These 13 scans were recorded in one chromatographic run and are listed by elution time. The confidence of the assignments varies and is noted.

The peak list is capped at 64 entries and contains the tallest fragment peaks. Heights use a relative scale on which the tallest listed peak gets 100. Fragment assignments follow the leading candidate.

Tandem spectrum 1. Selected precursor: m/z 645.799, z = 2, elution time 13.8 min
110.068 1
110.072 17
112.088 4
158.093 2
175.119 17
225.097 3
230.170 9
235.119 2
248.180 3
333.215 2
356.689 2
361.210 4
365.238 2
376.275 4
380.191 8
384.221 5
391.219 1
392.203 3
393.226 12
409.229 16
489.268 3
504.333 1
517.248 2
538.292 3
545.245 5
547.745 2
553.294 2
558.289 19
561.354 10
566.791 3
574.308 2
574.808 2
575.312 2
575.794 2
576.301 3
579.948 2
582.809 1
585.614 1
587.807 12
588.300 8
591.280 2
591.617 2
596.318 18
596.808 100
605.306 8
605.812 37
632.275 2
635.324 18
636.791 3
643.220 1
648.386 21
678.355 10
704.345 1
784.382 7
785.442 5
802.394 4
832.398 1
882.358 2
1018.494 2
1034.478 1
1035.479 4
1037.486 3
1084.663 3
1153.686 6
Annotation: 110.072 imm(H), 112.088 imm(R-17), 158.093 y1-17, 175.119 y1, 230.170 tag ion, 235.119 int PH, 333.215 a1, 361.210 b1, 391.219 y3-18, 392.203 y3-17, 409.229 y3, 489.268 b2, 558.289 b3-98, 596.808 precursor-98^2+, 635.324 y5, 636.791 precursor-18^2+, 704.345 y6-98, 784.382 b5-98, 832.398 y7-98, 882.358 b5, 1018.494 b7-98
Matches: {"[TMT6plex]-MQS[Phospho]PEPHR": "98%"}
PTMs: a TMT 6/10/11-plex tag on the N-terminus and phosphorylation on S3
Taxon: Danio rerio

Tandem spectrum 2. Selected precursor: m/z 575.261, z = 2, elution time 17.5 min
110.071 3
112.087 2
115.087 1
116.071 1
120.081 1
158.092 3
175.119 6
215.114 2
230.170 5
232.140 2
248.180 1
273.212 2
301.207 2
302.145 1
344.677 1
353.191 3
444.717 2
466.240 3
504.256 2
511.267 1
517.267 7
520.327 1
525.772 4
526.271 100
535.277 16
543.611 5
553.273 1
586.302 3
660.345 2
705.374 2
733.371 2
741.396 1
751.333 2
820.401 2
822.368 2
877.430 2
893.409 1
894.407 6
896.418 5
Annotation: 112.087 imm(R-17), 120.081 imm(F), 158.092 y1-17, 175.119 y1, 215.114 y2-17, 230.170 tag ion, 232.140 y2, 273.212 a1, 301.207 b1, 302.145 y3-17, 466.240 y4, 526.271 precursor-98^2+, 553.273 y5, 586.302 b4-98, 733.371 b5-98, 751.333 y7-98, 820.401 b6-98, 877.430 b7-98
Matches: {"[TMT6plex]-AT[Phospho]DSFSGR": "90%", "[TMT6plex]-ATDS[Phospho]FSGR": "10%"}
PTMs: a TMT 6/10/11-plex tag on the N-terminus and phosphorylation on T2

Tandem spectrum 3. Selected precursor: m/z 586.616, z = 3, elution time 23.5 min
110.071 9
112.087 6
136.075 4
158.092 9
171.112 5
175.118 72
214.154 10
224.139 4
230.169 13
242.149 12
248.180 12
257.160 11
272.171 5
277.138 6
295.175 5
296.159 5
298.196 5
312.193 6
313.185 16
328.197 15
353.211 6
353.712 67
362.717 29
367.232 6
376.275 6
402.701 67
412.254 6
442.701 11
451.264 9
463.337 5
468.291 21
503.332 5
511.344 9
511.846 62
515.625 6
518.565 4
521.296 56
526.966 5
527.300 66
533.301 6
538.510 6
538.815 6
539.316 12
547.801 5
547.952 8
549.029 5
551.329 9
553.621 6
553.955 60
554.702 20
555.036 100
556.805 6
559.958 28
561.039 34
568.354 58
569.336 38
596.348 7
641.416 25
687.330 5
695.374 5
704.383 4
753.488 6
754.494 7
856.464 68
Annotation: 112.087 imm(R-17), 136.075 imm(Y), 158.092 y1-17, 175.118 y1, 230.169 tag ion, 257.160 y2-17, 277.138 b2^2+, 312.193 b4-98^2+, 402.701 b5-98^2+, 451.264 y4-17, 468.291 y4, 553.955 precursor-98^3+, 596.348 y5, 856.464 y7
Matches: {"[TMT6plex]-S[Phospho]RPAT[Phospho]PYQPPVR": "99%"}
PTMs: a TMT 6/10/11-plex tag on the N-terminus, phosphorylation on S1 and phosphorylation on T5
Taxon: Danio rerio

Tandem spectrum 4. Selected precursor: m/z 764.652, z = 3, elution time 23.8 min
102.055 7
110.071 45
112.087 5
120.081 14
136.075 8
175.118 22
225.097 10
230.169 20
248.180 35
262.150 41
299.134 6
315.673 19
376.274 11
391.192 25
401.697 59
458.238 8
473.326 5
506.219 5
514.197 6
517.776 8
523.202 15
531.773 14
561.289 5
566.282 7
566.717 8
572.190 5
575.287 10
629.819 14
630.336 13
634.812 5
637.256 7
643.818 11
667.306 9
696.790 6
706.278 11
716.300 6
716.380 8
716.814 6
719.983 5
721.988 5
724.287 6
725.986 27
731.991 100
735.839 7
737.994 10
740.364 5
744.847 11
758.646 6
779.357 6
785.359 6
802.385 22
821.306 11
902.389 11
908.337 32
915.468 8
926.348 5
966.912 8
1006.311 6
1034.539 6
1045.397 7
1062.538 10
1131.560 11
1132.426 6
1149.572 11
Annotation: 102.055 imm(E), 110.071 imm(H), 112.087 imm(R-17), 120.081 imm(F), 175.118 y1, 225.097 int SH, 230.169 tag ion, 262.150 y2, 315.673 b3^2+, 391.192 y3, 401.697 b5^2+, 458.238 b6^2+, 506.219 y4, 523.202 y9-98^2+, 531.773 b7^2+, 566.282 b8-18^2+, 566.717 y10-98^2+, 572.190 y9^2+, 575.287 b8^2+, 630.336 b3, 634.812 b9-18^2+, 637.256 y5, 643.818 b9^2+, 696.790 y12-98^2+, 706.278 y6-98, 731.991 precursor-98^3+, 735.839 b11-18^2+, 744.847 b11^2+, 758.646 precursor-18^3+, 779.357 b12-98^2+, 785.359 b5-17, 802.385 b5, 821.306 y7-98, 902.389 b14-98^2+, 908.337 y8-98, 915.468 b6, 966.912 b15-98^2+, 1006.311 y8, 1034.539 a7, 1045.397 y9-98, 1062.538 b7, 1131.560 b8-18, 1132.426 y10-98, 1149.572 b8
Matches: {"[TMT6plex]-REDGDLFSHSDS[Phospho]MDESR": "85%", "[TMT6plex]-REDGDLFSHS[Phospho]DSMDESR": "10%"}
PTMs: a TMT 6/10/11-plex tag on the N-terminus and phosphorylation on S12
Taxon: Danio rerio

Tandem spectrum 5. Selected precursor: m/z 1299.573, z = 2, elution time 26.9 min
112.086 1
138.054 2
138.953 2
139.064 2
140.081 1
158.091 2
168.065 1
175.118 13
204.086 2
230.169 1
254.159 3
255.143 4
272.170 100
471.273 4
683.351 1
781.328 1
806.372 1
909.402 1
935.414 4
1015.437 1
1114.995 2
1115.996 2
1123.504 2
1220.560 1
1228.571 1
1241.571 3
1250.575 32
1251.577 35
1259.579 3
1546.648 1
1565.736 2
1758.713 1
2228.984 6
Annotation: 112.086 imm(R-17), 158.091 y1-17, 175.118 y1, 230.169 tag ion, 254.159 y2-18, 255.143 y2-17, 272.170 y2, 471.273 b3-98, 683.351 b5-98, 781.328 b5, 806.372 y6, 909.402 y14^2+, 935.414 y7, 1015.437 y16^2+, 1114.995 b17-98^2+, 1250.575 precursor-98^2+, 1565.736 b12-98, 2228.984 b17-98
Matches: {"[TMT6plex]-TAS[Phospho]PDRYSPYTDEQYQDPR": "80%", "[TMT6plex]-T[Phospho]ASPDRYSPYTDEQYQDPR": "5%"}
Taxon: Danio rerio

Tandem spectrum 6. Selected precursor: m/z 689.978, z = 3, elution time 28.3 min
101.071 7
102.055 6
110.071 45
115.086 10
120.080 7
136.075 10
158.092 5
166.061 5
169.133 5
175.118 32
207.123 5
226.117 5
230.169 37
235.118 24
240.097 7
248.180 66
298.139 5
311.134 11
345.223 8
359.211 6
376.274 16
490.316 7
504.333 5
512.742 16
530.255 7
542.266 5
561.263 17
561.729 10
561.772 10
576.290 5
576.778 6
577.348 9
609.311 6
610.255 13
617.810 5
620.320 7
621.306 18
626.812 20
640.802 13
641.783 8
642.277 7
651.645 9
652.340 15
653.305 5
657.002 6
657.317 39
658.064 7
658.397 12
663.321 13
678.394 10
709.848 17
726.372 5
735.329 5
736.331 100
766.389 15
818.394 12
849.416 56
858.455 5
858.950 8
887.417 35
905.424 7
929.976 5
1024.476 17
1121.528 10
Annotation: 101.071 imm(Q), 102.055 imm(E), 110.071 imm(H), 120.080 imm(F), 158.092 y1-17, 175.118 y1, 207.123 int PH-28, 230.169 tag ion, 235.118 int PH, 345.223 y3, 359.211 b1, 512.742 y9-98^2+, 542.266 b7^2+, 561.263 y10-98^2+, 561.729 y9^2+, 576.778 b8-98^2+, 610.255 y10^2+, 617.810 y11-98^2+, 621.306 b3, 657.317 precursor-98^3+, 736.331 b4, 818.394 y7, 849.416 b5, 887.417 y8-98, 1024.476 y9-98, 1121.528 y10-98
Matches: {"[TMT6plex]-EFDDLPHS[Phospho]EQSEAVR": "98%"}
PTMs: a TMT 6/10/11-plex tag on the N-terminus and phosphorylation on S8
Taxon: Danio rerio

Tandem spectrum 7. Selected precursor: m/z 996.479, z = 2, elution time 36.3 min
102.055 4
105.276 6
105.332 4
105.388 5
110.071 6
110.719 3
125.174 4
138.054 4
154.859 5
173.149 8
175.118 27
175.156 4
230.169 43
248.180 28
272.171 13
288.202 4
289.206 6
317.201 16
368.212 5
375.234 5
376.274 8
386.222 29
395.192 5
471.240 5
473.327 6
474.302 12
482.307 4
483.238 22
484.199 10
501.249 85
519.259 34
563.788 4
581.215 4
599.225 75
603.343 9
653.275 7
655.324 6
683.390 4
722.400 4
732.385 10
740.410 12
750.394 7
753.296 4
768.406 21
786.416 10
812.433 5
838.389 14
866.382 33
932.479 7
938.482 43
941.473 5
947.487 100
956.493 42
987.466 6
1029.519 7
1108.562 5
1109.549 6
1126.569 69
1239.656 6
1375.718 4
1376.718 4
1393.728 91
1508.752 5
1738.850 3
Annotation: 102.055 imm(E), 175.118 y1, 230.169 tag ion, 288.202 y2, 289.206 a1, 317.201 b1, 375.234 y3, 386.222 b2-98, 395.192 int PPAE, 474.302 y4, 484.199 b2, 501.249 b3-98, 563.788 y10^2+, 581.215 b3-18, 599.225 b3, 603.343 y5, 653.275 int PPAEEE, 655.324 b5-98, 732.385 y6, 753.296 b5, 768.406 b6-98, 838.389 a6, 866.382 b6, 947.487 precursor-98^2+, 987.466 precursor-18^2+, 1029.519 y9, 1108.562 y10-18, 1109.549 y10-17, 1126.569 y10, 1239.656 y11, 1375.718 y13-18, 1376.718 y13-18 M+1, 1393.728 y13, 1508.752 y14
Matches: {"[TMT6plex]-SS[Phospho]DPGLPPAEEEVSLR": "95%"}
PTMs: a TMT 6/10/11-plex tag on the N-terminus and phosphorylation on S2
Taxon: Danio rerio

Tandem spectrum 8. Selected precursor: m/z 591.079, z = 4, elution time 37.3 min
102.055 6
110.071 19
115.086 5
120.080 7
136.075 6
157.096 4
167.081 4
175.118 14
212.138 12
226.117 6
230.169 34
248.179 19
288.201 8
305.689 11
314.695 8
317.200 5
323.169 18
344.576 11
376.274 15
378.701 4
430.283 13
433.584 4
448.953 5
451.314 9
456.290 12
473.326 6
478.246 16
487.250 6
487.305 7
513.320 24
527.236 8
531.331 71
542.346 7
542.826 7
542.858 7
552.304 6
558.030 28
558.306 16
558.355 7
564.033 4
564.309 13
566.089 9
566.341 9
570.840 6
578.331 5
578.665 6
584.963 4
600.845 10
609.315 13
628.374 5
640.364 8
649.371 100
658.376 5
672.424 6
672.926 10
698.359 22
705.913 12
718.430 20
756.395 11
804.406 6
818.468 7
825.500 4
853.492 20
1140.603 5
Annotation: 175.118 y1, 226.117 int PQ, 230.169 tag ion, 288.201 y2, 317.200 b1, 323.169 int PPQ, 378.701 y7-98^2+, 430.283 b2, 513.320 b3-18, 531.331 b3, 542.346 int PSK[TMT6plex], 600.845 y9-98^2+, 649.371 y10-98^2+, 698.359 y10^2+, 705.913 y11-98^2+, 756.395 y7-98, 818.468 y13-98^2+, 825.500 a6, 853.492 b6
Matches: {"[TMT6plex]-SITPPQLPSK[TMT6plex]PSSQS[Phospho]LR": "35%", "[TMT6plex]-SITPPQLPSK[TMT6plex]PS[Phospho]SQSLR": "30%", "[TMT6plex]-SITPPQLPSK[TMT6plex]PSS[Phospho]QSLR": "20%", "[TMT6plex]-SITPPQLPS[Phospho]K[TMT6plex]PSSQSLR": "10%"}
Taxon: Danio rerio

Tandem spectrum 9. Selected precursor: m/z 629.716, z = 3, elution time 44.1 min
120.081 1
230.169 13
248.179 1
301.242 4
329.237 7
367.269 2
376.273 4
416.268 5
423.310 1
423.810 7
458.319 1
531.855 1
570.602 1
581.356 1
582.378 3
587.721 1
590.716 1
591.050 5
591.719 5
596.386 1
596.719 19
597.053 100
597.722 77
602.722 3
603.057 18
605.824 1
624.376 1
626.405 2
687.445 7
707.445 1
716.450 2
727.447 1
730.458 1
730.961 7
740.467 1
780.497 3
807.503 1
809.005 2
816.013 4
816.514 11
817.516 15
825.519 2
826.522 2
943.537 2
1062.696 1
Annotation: 120.081 imm(F), 230.169 tag ion, 301.242 a1, 329.237 b1, 367.269 y2^2+, 376.273 y1, 416.268 b2, 423.810 y3^2+, 458.319 y4-98^2+, 531.855 y5-98^2+, 582.378 y6-98^2+, 597.053 precursor-98^3+, 626.405 b4, 687.445 y8-98^2+, 707.445 b9-98^2+, 727.447 b5, 730.961 y9-98^2+, 943.537 b7-98, 1062.696 y5-98
Matches: {"[TMT6plex]-VSPLTFS[Phospho]IK[TMT6plex]K[TMT6plex]": "99%"}
PTMs: a TMT 6/10/11-plex tag on the N-terminus, phosphorylation on S7, a TMT 6/10/11-plex tag on K9 and a TMT 6/10/11-plex tag on K10
Taxon: Danio rerio

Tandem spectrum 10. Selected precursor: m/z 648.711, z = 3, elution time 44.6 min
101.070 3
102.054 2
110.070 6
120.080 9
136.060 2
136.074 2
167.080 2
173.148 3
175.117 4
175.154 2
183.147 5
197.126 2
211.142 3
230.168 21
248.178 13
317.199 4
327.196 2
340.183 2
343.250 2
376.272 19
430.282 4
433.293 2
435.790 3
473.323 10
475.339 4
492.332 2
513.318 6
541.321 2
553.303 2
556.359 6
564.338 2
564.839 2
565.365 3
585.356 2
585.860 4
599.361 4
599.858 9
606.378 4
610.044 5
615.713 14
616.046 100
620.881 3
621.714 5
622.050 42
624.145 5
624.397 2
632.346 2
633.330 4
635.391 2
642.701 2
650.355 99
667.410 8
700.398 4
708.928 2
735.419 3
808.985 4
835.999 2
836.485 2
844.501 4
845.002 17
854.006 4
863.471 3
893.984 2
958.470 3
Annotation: 101.070 imm(Q), 102.054 imm(E), 230.168 tag ion, 317.199 b1, 376.272 y1, 430.282 b2, 435.790 b4-98^2+, 475.339 y2, 492.332 b5-98^2+, 513.318 b3-98, 541.321 b5^2+, 556.359 b6-98^2+, 606.378 y3, 616.046 precursor-98^3+, 620.881 b7-98^2+, 642.701 precursor-18^3+, 667.410 y7^2+, 708.928 y8-98^2+, 735.419 y4, 863.471 y5
Matches: {"[TMT6plex]-SIT[Phospho]K[TMT6plex]LQEMVK[TMT6plex]": "99%"}
PTMs: a TMT 6/10/11-plex tag on the N-terminus, phosphorylation on T3, a TMT 6/10/11-plex tag on K4 and a TMT 6/10/11-plex tag on K10
Taxon: Danio rerio

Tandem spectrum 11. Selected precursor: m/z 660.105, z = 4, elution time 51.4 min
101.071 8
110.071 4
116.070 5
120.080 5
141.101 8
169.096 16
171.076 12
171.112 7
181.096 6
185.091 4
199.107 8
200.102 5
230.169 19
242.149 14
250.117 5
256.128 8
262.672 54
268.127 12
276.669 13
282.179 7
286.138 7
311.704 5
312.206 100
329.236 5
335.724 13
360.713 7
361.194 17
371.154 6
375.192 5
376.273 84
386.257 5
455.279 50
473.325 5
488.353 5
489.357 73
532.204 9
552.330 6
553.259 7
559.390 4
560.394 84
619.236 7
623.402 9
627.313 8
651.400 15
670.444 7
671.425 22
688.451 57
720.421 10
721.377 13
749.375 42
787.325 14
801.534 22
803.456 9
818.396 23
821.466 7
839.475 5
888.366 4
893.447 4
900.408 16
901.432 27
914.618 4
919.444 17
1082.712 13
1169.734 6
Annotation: 101.071 imm(Q), 141.101 int PA-28, 169.096 int PA, 171.112 int TP-28, 181.096 int TP-18, 185.091 int SP, 199.107 int TP, 200.102 int QA, 230.169 tag ion, 242.149 int LQ, 256.128 int SPA, 268.127 int STP-18, 282.179 int PAL, 286.138 int STP, 329.236 b1, 371.154 int DSPA, 376.273 y1, 386.257 b2, 455.279 b3-98, 489.357 y2, 532.204 int PTSMD, 552.330 b4-98, 553.259 b3, 560.394 y3, 619.236 int PTSMDS, 651.400 b5-98, 670.444 y4-18, 671.425 y4-17, 688.451 y4, 721.377 a5, 749.375 b5, 801.534 y5, 818.396 b6-18, 839.475 b7-98, 914.618 y6, 919.444 b7-18, 1082.712 y8, 1169.734 y9
Matches: {"[TMT6plex]-VGS[Phospho]PVSTPTSMDSPALLQALK[TMT6plex]": "99%"}
PTMs: a TMT 6/10/11-plex tag on the N-terminus, phosphorylation on S3 and a TMT 6/10/11-plex tag on K21
Taxon: Danio rerio

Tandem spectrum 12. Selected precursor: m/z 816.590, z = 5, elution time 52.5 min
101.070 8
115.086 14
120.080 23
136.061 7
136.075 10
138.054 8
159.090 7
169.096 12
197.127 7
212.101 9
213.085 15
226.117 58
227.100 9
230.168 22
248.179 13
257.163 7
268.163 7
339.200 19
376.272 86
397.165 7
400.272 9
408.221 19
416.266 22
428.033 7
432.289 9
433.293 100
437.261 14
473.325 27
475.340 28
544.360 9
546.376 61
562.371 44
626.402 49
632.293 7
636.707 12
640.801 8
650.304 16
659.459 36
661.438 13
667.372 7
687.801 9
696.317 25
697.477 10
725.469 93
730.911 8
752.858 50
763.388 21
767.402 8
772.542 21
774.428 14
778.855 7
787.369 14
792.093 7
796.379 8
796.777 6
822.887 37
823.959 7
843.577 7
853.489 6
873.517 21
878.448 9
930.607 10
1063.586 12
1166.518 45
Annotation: 101.070 imm(Q), 159.090 imm(W), 230.168 tag ion, 339.200 int PQL, 376.272 y1, 416.266 b2, 437.261 y6^2+, 475.340 y2, 544.360 y3-18, 562.371 y3, 626.402 b4, 661.438 y4, 697.477 a5, 725.469 b5, 873.517 y6
Matches: {"[TMT6plex]-SVPLVPQLS[Phospho]LQNSQTSNANDWSSEM[Oxidation]S[Phospho]PDVSVK[TMT6plex]": "15%", "[TMT6plex]-SVPLVPQLS[Phospho]LQNS[Phospho]QTSNANDWSSEM[Oxidation]SPDVSVK[TMT6plex]": "15%", "[TMT6plex]-SVPLVPQLS[Phospho]LQNSQTS[Phospho]NANDWSSEM[Oxidation]SPDVSVK[TMT6plex]": "10%", "[TMT6plex]-SVPLVPQLS[Phospho]LQNSQTSNANDWS[Phospho]SEM[Oxidation]SPDVSVK[TMT6plex]": "10%", "another sequence or form": "50%"}

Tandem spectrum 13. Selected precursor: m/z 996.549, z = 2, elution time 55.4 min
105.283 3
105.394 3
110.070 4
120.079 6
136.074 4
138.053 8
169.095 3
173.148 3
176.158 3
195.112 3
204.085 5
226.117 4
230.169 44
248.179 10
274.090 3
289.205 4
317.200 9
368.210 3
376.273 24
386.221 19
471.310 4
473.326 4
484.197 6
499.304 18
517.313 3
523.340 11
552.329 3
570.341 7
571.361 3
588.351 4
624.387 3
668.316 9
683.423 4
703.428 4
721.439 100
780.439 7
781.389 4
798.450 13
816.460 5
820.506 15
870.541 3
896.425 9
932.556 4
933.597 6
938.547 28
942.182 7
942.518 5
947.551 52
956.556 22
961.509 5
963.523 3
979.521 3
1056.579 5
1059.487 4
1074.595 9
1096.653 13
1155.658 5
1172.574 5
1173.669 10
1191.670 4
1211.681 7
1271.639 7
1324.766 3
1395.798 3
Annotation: 120.079 imm(F), 136.074 imm(Y), 230.169 tag ion, 289.205 a1, 317.200 b1, 376.273 y1, 386.221 b2-98, 484.197 b2, 499.304 b3-98, 523.340 y2, 570.341 b4-98, 624.387 y3, 668.316 b4, 683.423 b5-98, 703.428 y4-18, 721.439 y4, 798.450 b6-98, 820.506 y5, 896.425 b6, 933.597 y6, 947.551 precursor-98^2+, 961.509 b7-98, 1059.487 b7, 1074.595 b8-98, 1096.653 y7, 1172.574 b8, 1173.669 b9-98, 1211.681 y8, 1271.639 b9, 1324.766 y9, 1395.798 y10
Matches: {"[TMT6plex]-SS[Phospho]LALDYLVPTFK[TMT6plex]": "99%"}
PTMs: a TMT 6/10/11-plex tag on the N-terminus, phosphorylation on S2 and a TMT 6/10/11-plex tag on K13
Taxon: Danio rerio

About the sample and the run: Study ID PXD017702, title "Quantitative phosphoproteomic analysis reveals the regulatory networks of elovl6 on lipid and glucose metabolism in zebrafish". The analysed material came from Danio rerio. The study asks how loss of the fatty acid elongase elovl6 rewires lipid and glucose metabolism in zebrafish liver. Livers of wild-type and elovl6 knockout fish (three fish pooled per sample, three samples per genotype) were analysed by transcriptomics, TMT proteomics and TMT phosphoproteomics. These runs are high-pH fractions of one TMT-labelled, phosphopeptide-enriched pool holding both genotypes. Sample details: material: liver; extract: IMAC phosphopeptide enrichment; tmt mix: wild type and elovl6 knockout livers. The digesting enzyme was trypsin. Instrument: Q Exactive Plus (fragmentation by HCD).